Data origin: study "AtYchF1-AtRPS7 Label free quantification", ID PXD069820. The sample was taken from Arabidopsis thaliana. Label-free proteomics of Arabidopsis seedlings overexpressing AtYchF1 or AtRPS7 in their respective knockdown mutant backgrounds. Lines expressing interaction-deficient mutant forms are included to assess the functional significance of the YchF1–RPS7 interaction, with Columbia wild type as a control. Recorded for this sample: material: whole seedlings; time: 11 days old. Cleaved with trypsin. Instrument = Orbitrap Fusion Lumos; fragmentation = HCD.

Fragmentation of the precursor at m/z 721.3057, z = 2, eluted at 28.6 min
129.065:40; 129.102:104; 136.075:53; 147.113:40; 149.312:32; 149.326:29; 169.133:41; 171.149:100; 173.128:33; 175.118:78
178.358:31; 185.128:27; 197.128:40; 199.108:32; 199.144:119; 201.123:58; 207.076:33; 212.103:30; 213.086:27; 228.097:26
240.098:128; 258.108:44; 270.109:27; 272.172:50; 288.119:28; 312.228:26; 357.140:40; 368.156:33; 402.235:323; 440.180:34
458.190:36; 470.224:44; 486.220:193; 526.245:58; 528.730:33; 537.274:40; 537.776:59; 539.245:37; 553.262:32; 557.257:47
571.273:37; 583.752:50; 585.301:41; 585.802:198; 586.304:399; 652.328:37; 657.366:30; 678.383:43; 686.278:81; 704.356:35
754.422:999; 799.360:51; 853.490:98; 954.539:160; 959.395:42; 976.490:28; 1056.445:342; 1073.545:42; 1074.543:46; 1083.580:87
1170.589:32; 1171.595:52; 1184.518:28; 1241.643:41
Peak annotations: 1056.445 -> y8 | 240.098 -> b2-H2O | 686.278 -> y5 | 175.118 -> y1 | 526.245 -> y4 | 136.075 -> immonium Y | 799.360 -> y6 | 258.108 -> b2 | 959.395 -> y7 | 368.156 -> b3-H2O | 528.730 -> y8++ | 1184.518 -> y9
Likeliest peptide: EQQPC(cam)LC(cam)GYMR (prob. 0.99)
Modifications: carbamidomethylation on C5 and carbamidomethylation on C7
Matched intensity: 18%
Bond coverage: 7 of 10
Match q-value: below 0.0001